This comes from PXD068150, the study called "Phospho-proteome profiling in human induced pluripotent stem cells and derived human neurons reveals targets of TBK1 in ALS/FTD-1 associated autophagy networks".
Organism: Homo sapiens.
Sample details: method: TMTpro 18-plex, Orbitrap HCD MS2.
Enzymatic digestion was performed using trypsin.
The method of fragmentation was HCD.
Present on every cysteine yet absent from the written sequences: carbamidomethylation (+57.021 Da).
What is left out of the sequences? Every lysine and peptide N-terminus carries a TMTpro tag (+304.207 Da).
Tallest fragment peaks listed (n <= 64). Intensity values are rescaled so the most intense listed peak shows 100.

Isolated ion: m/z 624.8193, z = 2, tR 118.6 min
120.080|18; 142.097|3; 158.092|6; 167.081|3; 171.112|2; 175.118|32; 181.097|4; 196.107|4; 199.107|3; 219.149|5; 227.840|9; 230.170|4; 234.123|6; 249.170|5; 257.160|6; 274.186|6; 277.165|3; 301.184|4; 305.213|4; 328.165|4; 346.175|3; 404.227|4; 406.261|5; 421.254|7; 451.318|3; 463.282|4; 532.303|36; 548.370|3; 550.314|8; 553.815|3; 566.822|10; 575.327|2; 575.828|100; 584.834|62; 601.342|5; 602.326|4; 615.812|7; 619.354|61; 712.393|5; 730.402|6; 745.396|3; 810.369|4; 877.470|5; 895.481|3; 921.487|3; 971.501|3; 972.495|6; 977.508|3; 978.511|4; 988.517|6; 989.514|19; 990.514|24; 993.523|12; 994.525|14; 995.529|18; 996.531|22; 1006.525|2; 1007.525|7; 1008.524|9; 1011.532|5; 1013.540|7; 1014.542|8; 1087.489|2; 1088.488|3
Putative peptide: TGS[Phospho]PTFVR (prob. 0.99)
PTMs: phosphorylation on S3
Elemental formula: C46[13C]7H87N12[15N]2O18P
Bonds covered: 6 of 7
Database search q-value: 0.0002
Stretches of unproven order: P4-T5
Annotation:
575.828  prec-98^2
619.354  y5
532.303  b3-98
175.118  y1
120.080  imm(F)
421.254  y3
615.812  prec-18^2
274.186  y2
257.160  y2-17
158.092  y1-17
730.402  b5-98
601.342  y5-18
406.261  b1
877.470  b6-98
181.097  PT-18 internal
602.326  y5-17
328.165  PTF-18 internal
404.227  y3-17
463.282  b2
810.369  b5-18
305.213  tag ion
745.396  y7-98
346.175  PTF internal
199.107  PT internal
171.112  PT-28 internal